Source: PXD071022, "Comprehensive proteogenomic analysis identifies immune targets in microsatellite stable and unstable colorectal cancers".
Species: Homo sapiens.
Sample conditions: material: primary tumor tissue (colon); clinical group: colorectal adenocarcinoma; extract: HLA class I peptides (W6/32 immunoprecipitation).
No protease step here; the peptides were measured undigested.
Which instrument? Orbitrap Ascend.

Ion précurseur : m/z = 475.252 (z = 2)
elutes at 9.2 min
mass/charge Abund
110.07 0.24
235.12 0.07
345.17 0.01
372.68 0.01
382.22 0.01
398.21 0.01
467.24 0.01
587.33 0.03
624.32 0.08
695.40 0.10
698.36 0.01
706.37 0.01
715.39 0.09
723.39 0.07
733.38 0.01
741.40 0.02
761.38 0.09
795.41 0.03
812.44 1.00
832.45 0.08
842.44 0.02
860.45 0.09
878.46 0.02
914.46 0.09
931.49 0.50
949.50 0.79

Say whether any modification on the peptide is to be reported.
None.

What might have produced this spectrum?
HPQRQNVA
Reliability: 0.99
Could also be: none

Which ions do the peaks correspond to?
imm H (110.07); b2 (235.12); b3-H2O (345.17); b6-NH3++ (372.68); internal PQR (382.22); y7-NH3++ (398.21); y5 (587.33); internal PQRQN (624.32); y6-NH3 (698.36); y6 (715.39); internal PQRQNV (723.39); a6 (733.38); b6 (761.38); y7-NH3 (795.41); y7 (812.44); a7 (832.45); b7-H2O (842.44); b7 (860.45); precursor (949.50)